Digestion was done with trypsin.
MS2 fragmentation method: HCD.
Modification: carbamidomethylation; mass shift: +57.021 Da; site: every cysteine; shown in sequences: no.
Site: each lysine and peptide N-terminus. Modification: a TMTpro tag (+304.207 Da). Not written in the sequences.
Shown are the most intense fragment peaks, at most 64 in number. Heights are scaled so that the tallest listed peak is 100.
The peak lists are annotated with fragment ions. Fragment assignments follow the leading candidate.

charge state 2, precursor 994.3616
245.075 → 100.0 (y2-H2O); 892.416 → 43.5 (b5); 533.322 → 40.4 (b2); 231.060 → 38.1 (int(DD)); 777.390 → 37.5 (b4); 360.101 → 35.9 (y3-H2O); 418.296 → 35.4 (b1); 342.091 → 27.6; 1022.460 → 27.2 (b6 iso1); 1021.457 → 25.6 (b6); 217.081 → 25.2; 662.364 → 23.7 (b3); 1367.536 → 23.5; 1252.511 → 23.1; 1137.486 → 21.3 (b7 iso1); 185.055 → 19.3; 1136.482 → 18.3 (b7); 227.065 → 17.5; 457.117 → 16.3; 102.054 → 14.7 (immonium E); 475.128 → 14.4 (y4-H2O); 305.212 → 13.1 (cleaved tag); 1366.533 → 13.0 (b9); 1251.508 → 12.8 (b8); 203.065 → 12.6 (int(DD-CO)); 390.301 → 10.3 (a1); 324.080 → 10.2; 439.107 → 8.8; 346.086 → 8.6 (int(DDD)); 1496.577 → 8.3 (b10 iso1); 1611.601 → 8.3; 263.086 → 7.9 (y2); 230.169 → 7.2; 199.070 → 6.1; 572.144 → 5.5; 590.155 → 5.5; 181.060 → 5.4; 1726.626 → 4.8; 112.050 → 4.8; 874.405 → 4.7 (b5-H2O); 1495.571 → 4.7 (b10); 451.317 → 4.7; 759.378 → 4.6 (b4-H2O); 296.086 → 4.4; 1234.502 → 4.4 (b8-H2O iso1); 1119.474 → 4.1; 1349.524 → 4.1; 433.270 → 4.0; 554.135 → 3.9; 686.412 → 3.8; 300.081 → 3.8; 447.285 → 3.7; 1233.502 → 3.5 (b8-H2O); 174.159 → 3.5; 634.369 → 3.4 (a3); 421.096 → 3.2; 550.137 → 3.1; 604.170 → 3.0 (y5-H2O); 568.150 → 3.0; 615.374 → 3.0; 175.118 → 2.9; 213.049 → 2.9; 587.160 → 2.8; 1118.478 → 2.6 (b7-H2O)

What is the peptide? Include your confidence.
* LDEDDEDDDEDDED (0.99)

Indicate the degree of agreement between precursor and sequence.
m/z (calc) = 994.3646; error = -3.0 ppm.

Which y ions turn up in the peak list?
y2.

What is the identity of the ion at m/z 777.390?
What appears at m/z 777.390 is b4, namely the first 4 residues (LDED), charge 1+.

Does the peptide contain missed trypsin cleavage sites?
No.